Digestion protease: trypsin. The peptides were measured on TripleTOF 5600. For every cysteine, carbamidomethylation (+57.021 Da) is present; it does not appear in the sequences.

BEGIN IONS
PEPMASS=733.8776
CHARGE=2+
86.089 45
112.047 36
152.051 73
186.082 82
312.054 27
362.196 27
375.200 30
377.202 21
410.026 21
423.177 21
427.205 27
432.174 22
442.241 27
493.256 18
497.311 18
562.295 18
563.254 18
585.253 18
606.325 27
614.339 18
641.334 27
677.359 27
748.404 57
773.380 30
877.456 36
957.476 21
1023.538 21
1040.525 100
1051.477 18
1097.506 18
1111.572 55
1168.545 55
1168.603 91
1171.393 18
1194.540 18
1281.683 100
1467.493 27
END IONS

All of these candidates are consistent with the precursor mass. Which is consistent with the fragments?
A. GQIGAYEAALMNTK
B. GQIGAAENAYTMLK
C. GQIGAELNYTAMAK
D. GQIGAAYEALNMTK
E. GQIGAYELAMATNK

Option A. Matched b and y ions per candidate: 7 for A, 3 for B, 3 for C, 5 for D and 5 for E.

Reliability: almost certain, 99%
Ion assignments: y5 at 606.325, y12++ at 641.334, y6 at 677.359, y7 at 748.404, y8 at 877.456, b10-NH3 at 957.476, y9 at 1040.525, y11 at 1168.545